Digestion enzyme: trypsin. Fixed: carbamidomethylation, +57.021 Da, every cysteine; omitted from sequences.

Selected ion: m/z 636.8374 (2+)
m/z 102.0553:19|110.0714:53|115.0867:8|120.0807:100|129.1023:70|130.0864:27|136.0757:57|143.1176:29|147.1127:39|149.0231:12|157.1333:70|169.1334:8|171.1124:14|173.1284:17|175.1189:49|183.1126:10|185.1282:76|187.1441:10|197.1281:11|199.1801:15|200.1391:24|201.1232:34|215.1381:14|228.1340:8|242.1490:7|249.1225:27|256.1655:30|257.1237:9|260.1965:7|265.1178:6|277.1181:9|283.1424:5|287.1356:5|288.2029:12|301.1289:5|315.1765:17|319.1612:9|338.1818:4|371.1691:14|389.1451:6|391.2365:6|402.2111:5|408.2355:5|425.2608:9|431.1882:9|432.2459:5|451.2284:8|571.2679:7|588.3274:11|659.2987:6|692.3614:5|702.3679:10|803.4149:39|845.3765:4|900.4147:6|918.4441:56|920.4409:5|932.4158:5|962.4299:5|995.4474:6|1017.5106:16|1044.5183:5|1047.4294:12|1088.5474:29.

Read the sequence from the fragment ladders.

The precursor sits at m/z 636.8374 with charge 2+, so the neutral mass is 1271.660 Da.

Stepping through the y ions from the C-terminus, beginning from water plus a proton (19.018):
y1 175.1189: +156.1011 = R
y2 288.2029: +113.0840 = L/I
y3 425.2608: +137.0579 = H
y4 588.3274: +163.0666 = Y
y5 702.3679: +114.0405 = N
y6 803.4149: +101.0470 = T
y7 918.4441: +115.0292 = D
y8 1017.5106: +99.0665 = V
y9 1088.5474: +71.0368 = A
The gap from the last y ion to the whole peptide (MH+) is 184.12, which corresponds to possibly A + L/I (order not shown)

b ladder as read from the N-terminus, with a proton (1.007) as the base:
b2 185.1282: +184.1209 = possibly A + L/I (order not shown)
b3 256.1655: +71.0373 = A

These steps get as far as {184.1209}AVDTNYHLR, leaving the gaps open. L = Leu or Ile.

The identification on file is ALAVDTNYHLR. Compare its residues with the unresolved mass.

The gap of 184.1209 is AL, calculated 184.121.
The whole peptide comes to 1271.662 Da, against 1271.660 measured.

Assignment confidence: near certain, 99%
Matched peaks:
b2+: 185.1282
a2+: 157.1333
imm(Y): 136.0757
y7+: 918.4441
imm(H): 110.0714
y1+: 175.1189
y6+: 803.4149
b3+: 256.1655
AV-CO internal: 143.1176
y9+: 1088.5474
y8+: 1017.5106
AV internal: 171.1124
y2+: 288.2029
y4+: 588.3274
y5+: 702.3679
y3+: 425.2608
y6++: 402.2111
y3-NH3+: 408.2355
YH internal: 301.1289